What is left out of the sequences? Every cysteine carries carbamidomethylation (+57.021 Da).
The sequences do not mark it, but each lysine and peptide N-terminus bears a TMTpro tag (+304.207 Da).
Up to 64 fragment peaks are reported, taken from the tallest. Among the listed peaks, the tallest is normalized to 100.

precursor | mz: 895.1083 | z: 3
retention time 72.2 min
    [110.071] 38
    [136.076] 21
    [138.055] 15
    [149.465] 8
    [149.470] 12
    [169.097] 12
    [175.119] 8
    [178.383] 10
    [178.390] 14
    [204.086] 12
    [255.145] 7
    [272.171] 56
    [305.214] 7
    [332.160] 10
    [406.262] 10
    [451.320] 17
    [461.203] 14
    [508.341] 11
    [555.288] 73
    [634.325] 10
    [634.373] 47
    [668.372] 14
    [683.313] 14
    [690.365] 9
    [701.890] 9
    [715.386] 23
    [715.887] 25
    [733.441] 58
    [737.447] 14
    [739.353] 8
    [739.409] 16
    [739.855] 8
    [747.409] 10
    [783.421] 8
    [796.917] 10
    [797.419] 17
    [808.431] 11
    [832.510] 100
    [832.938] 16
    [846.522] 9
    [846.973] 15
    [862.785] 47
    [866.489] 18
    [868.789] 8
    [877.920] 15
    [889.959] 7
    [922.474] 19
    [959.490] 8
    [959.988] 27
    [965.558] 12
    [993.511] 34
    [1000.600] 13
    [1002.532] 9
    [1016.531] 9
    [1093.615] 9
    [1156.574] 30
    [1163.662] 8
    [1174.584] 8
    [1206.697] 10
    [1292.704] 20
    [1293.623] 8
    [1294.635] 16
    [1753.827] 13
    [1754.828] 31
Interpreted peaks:
y1 +R	175.12
y2 +P	272.17
y5 +PGE	555.29
y6 +L	668.37
y7 +A	739.41
b1 +T	406.26
b3 +ID	634.37
b4 +V	733.44
b5 +V	832.51
b7 +PA	1000.60
b8 +Y	1163.66
b9 +E	1292.70
b10++ +H	715.39
b11++ +Y	796.92
y2-NH3	255.15
y8-H3PO4	808.43
y9-H3PO4	922.47
y10-H3PO4	993.51
y11-H3PO4	1156.57
y12-H3PO4	1293.62
y16-H3PO4	1753.83
b15-H3PO4++	959.49
internal-PA	169.10
internal-PAY	332.16
internal-PAYE	461.20
imm. H	110.07
imm. Y	136.08
cleaved tag	305.21
b10++ M+1	715.89
b11++ M+1	797.42
Assignment: TIDVVPAYEHYANS(ph)ALPGEPR (99%)
Modified residues: phosphorylation on S14
Formula: C111[13C]7H181N28[15N]2O39P
Theoretical neutral mass: 2682.3015 Da
Mass error: +0.6 ppm
Bond coverage: 14 of 20
Protein's organism: Mus musculus
Measured neutral mass: 2682.303 Da
Termini: one end was not made by the enzyme
Residues the ladder does not order: I2-D3, P6-A7, A12-S14, P17-E19

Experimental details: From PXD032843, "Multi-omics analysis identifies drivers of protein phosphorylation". The sample under study is from Mus musculus. The sample: strain: Collaborative Cross strains (mixed in multiplex); material: kidney; treatment: fasted 6 hours; extract: Fe-NTA phosphopeptide enrichment; multiplexed samples: male and female mice of 58 Collaborative Cross strains plus pooled reference. Digestion: trypsin. Fragmentation by HCD.